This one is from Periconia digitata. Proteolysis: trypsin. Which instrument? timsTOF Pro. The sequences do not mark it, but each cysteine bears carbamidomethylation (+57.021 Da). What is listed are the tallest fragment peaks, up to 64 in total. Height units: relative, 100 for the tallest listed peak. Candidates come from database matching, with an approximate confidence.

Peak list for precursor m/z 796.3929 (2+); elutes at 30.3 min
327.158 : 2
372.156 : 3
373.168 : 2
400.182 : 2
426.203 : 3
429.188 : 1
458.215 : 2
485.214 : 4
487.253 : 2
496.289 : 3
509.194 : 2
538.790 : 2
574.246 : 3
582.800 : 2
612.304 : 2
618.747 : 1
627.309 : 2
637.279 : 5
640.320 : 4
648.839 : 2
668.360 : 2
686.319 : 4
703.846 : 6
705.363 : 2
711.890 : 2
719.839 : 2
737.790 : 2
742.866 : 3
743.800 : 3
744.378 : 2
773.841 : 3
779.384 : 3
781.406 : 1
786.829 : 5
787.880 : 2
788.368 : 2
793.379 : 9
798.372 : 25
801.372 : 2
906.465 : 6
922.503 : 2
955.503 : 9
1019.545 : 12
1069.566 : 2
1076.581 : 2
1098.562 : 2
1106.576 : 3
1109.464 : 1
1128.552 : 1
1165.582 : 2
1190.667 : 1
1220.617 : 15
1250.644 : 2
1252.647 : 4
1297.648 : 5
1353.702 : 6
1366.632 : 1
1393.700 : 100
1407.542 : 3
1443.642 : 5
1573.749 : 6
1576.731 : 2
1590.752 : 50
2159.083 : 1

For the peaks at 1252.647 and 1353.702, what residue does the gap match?
Peak-to-peak difference 101.055; matches threonine (T), residue mass 101.048.

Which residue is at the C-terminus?
Y, tyrosine.

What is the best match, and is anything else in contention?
{"GGAWGGSLIRPEATGY": "99%"}

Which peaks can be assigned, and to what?
637.28: y6; 793.38: y7; 906.47: y8; 1019.55: y9; 1106.58: y10; 1220.62: y12; 703.85: y13²⁺; 429.19: b5; 686.32: b8; 955.50: b10; 1252.65: b13; 1353.70: b14; 781.41: b9-H2O; 787.88: precursor-NH3²⁺

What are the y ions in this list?
y6, y7, y8, y9, y10, y12 and y13.